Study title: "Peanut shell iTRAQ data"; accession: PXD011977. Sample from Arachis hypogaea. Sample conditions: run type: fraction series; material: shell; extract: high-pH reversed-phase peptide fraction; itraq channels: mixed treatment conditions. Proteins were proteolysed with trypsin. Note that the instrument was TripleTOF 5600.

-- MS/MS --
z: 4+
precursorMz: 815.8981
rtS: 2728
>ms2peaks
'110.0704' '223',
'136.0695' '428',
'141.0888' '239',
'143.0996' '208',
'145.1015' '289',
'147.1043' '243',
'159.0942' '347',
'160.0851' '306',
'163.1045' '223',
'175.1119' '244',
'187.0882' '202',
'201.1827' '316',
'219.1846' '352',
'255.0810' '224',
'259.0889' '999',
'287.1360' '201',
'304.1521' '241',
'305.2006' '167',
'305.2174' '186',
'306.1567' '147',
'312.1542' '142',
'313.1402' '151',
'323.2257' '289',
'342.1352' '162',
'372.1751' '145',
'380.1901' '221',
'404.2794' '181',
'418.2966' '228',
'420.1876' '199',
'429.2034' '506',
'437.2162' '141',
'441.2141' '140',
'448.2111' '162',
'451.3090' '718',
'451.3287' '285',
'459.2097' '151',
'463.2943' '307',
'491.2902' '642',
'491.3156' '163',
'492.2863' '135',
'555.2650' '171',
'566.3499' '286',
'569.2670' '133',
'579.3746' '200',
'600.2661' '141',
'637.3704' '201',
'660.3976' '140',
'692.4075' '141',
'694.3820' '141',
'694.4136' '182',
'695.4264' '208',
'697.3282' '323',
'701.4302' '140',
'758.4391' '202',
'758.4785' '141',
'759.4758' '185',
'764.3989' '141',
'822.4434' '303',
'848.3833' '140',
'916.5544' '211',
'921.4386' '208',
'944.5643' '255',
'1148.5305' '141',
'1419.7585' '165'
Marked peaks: b1 (491.2902); immonium W (159.0942); a1 (463.2943); y2 (566.3499); y15++ (921.4386); b4 (758.4391); y3 (637.3704); y4 (694.4136); b10 (1419.7585); b3 (701.4302)
Likeliest peptide: (itraq8)-WPLGWPTGGYPGPQGPYYC(cam)GAGADK(itraq8)
Assignment confidence: 90%
Alternative assignments: -
Modified residues: an iTRAQ 8-plex tag on the N-terminus, carbamidomethylation on C19 and an iTRAQ 8-plex tag on K25 | Elemental formula: C138[13C]14H214N36[15N]2O40S | Calculated monoisotopic mass: 3259.6011 Da | Error: -11.6 ppm | Intensity explained: 17% | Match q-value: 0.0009 | Observed mass: 3259.563 Da